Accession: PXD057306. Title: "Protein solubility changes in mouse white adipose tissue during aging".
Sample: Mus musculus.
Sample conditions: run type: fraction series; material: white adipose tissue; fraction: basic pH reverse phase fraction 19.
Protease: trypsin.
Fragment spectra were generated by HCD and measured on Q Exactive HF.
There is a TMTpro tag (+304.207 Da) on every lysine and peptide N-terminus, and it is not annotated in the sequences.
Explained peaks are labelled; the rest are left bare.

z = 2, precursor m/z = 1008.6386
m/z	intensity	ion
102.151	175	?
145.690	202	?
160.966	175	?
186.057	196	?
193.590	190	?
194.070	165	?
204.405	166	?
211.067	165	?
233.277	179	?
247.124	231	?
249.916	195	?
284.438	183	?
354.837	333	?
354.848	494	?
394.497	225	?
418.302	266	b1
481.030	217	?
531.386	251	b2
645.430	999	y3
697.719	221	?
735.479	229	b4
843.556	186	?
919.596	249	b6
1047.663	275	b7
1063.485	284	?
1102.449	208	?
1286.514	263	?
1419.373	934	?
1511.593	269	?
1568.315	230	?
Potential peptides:
1) LLFGIAQPQVPPK | almost certain
Molecular formula: C84[13C]14H160N18[15N]4O22
Monoisotopic mass: 2015.2429 Da
Precursor mass error: +9.8 ppm
Cleavages seen: 6 of 12
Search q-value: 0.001
Protein: GPI-anchor transamidase component PIGS (Pigs, Q6PD26)
Protein positions: 395-407
Measured neutral mass: 2015.263 Da
Residues whose order the peaks leave open: F3-G4, I5-A6, P8-V10, P11-K13